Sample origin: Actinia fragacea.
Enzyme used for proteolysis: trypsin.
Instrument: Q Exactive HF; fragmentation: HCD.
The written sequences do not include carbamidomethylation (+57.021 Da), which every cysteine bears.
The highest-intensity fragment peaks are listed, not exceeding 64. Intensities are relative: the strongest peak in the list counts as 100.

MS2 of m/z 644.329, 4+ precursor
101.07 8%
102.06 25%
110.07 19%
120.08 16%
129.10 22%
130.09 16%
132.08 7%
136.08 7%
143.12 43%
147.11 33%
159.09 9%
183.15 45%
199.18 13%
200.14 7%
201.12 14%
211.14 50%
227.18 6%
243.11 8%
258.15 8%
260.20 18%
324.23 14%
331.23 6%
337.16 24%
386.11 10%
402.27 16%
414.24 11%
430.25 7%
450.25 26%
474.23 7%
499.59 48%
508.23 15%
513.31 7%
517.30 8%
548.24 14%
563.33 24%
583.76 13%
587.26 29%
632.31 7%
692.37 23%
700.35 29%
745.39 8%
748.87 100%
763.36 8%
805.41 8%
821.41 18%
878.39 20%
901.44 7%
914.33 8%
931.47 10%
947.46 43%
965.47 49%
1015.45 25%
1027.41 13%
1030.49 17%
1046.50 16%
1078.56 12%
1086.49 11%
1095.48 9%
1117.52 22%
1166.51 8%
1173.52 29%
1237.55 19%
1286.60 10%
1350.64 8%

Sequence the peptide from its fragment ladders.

Neutral mass 2573.287 Da (precursor m/z 644.329, 4+).

y-ion series, C-terminus onward, starting at 19.018 (water plus a proton):
y1 147.11: +128.09 = K
y2 260.20: +113.09 = L/I
y3 331.23: +71.03 = A
y4 402.27: +71.04 = A
y5 517.30: +115.03 = D
y7 763.36: +246.06 = a gap that may be D + M (this step gives no order)
y8 878.39: +115.03 = D
y9 1015.45: +137.06 = H
y10 1086.49: +71.04 = A
y11 1173.52: +87.03 = S
y12 1286.60: +113.08 = L/I
From the last y ion up to MH+: 1287.69 = a gap, not read here

The b ladder begins at 1.007 (a proton) and is read from the N-terminus:
b? 337.16: +336.15 = a gap, not read here
b? 450.25: +113.09 = L/I
b? 563.33: +113.08 = L/I
b? 692.37: +129.04 = E
b? 821.41: +129.04 = E
b? 965.47: +144.06 = a gap that may be G + S (this step gives no order)
b? 1078.56: +113.09 = L/I

From b 1078.56, y 1286.60 and the neutral mass: 210.14 = a gap that may be L/I + P (this step gives no order)

Putting the steps together: <336.15>LLEE<144.06>L<210.14>LSAHD<246.06>DAALK. This is not a full sequence. Any L could be I.

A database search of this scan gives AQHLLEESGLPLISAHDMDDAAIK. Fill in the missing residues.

- AQH: calculated 336.155, observed 336.15
- SG: calculated 144.053, observed 144.06
- PL: calculated 210.137, observed 210.14
- MD: calculated 246.067, observed 246.06
Peptide mass: 2573.280 Da (calculated).

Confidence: confident
Peak labels:
- 101.07: imm Q
- 102.06: imm E
- 110.07: imm H
- 129.10: y1-H2O
- 130.09: y1-NH3
- 147.11: y1
- 183.15: internal LP-CO
- 199.18: internal LL-CO
- 201.12: internal IS
- 211.14: internal LP
- 227.18: internal LL
- 258.15: internal SGL
- 260.20: y2
- 324.23: internal LPL
- 331.23: y3
- 337.16: b3
- 402.27: y4
- 450.25: b4
- 474.23: b9-H2O^2
- 499.59: y14^3
- 508.23: y9^2
- 517.30: y5
- 563.33: b5
- 587.26: y11^2
- 692.37: b6
- 700.35: y13^2
- 748.87: y14^2
- 763.36: y7
- 805.41: y15^2
- 821.41: b7
- 878.39: y8
- 947.46: b9-H2O
- 965.47: b9
- 1015.45: y9
- 1078.56: b10
- 1086.49: y10
- 1173.52: y11
- 1286.60: y12